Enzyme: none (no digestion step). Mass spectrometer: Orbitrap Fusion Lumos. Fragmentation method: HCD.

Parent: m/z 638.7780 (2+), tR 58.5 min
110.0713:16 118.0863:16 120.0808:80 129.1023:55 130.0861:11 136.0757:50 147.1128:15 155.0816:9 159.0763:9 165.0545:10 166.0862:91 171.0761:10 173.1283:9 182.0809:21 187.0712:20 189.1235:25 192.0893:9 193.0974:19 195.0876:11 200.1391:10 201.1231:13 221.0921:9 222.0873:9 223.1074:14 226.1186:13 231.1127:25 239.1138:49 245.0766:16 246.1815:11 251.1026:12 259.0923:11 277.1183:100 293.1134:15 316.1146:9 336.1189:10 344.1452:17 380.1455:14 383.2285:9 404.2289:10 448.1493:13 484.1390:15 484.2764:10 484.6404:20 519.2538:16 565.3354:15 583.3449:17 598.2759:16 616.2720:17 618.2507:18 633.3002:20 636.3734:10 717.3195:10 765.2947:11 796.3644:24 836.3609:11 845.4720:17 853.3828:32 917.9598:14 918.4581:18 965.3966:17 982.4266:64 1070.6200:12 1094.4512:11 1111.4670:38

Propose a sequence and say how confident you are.
  KQFDNYGEEF (very strong, 99%)

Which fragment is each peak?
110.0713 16 ?
118.0863 16 ?
120.0808 80 imm(F)
129.1023 55 ?
130.0861 11 ?
136.0757 50 imm(Y)
147.1128 15 ?
155.0816 9 ?
159.0763 9 GE-CO internal
165.0545 10 ?
166.0862 91 y1
171.0761 10 ?
173.1283 9 ?
182.0809 21 ?
187.0712 20 GE internal
189.1235 25 ?
192.0893 9 ?
193.0974 19 YG-CO internal
195.0876 11 ?
200.1391 10 ?
201.1231 13 ?
221.0921 9 YG internal
222.0873 9 ?
223.1074 14 ?
226.1186 13 ?
231.1127 25 ?
239.1138 49 ?
245.0766 16 ?
246.1815 11 ?
251.1026 12 ?
259.0923 11 EE internal
277.1183 100 y2-H2O
293.1134 15 ?
316.1146 9 GEE internal
336.1189 10 ?
344.1452 17 ?
380.1455 14 ?
383.2285 9 ?
404.2289 10 b3
448.1493 13 ?
484.1390 15 ?
484.2764 10 ?
484.6404 20 ?
519.2538 16 b4
565.3354 15 ?
583.3449 17 ?
598.2759 16 ?
616.2720 17 b5-NH3
618.2507 18 ?
633.3002 20 b5
636.3734 10 ?
717.3195 10 ?
765.2947 11 ?
796.3644 24 b6
836.3609 11 b7-NH3
845.4720 17 ?
853.3828 32 b7
917.9598 14 ?
918.4581 18 ?
965.3966 17 b8-NH3
982.4266 64 b8
1070.6200 12 ?
1094.4512 11 b9-NH3
1111.4670 38 b9

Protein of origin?
ATP-dependent RNA helicase DDX1 (DDX1, Q92499), residues 177 to 186.

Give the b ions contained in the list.
b3, b4, b5, b6, b7, b8 and b9.